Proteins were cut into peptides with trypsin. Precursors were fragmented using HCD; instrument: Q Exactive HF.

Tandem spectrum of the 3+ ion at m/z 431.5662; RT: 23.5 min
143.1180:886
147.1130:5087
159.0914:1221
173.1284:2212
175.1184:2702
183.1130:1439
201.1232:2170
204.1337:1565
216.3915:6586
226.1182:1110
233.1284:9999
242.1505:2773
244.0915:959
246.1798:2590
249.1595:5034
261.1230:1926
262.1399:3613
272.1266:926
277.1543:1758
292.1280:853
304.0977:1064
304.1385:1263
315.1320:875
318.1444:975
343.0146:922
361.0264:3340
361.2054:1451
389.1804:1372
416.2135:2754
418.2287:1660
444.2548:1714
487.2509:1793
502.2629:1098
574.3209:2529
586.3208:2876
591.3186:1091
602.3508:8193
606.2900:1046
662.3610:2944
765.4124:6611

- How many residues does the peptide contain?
  Number of residues: 12.

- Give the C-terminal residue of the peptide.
  K = lysine.

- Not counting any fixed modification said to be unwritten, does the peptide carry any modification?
  No, there is none to report.

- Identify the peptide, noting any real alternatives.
  YKNEALGVGDVK
ID confidence: 0.99
Other possibilities: none in contention

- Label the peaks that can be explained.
  y1+ (147.1130), y2+ (246.1798), y3+ (361.2054), b3-NH3+ (389.1804), y4+ (418.2287), y6+ (574.3209), b5+ (606.2900)

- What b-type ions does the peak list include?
  b5.

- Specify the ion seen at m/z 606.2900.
  What appears at m/z 606.2900 is b5+, namely the first 5 residues (YKNEA), charge 1+.

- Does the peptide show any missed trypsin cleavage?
  The count is 1, after K2.